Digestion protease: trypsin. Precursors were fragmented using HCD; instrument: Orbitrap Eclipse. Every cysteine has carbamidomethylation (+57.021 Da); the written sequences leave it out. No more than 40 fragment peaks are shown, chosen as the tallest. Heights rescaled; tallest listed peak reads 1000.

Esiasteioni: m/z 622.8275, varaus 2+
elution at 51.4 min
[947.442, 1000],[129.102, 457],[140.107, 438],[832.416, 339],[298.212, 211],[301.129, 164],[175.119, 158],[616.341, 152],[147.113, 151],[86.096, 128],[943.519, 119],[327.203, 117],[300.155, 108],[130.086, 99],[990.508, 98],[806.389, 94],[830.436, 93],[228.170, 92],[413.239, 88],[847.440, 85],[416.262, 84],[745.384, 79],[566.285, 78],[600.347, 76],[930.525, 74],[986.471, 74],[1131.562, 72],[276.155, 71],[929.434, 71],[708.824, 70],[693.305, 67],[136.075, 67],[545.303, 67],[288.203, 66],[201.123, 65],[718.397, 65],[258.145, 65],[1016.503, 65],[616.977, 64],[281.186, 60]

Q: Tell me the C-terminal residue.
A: It is arginine (R).

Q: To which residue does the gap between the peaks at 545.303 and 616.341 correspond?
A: Gap 71.038: alanine (A), residue mass 71.037.

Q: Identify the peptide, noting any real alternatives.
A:
* LK[+56.0262]DSEAELQR [fairly high]

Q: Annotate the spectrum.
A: {"y(8)+": 947.442, "y(7)+": 832.416, "b(2)+": 298.212, "y(1)+": 175.119, "y(5)+": 616.341, "L/I immonium": 86.096, "int. K[+56.0262]D": 300.155, "b(3)+": 413.239, "y(3)+": 416.262, "y(6)+": 745.384, "y(9)++": 566.285, "y(9)+": 1131.562, "y(8)-H2O+": 929.434, "y(4)+": 545.303, "b(2)-NH3+": 281.186}

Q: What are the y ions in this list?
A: y1, y3, y4, y5, y6, y7, y8 and y9.

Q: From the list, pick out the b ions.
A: b2 and b3.

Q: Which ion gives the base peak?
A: At m/z 947.442 the ion is y(8)+, which denotes the last 8 residues (DSEAELQR), charge 1+.

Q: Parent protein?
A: Septin-7 (SEPTIN7, Q16181, Homo sapiens), residues 372 to 381.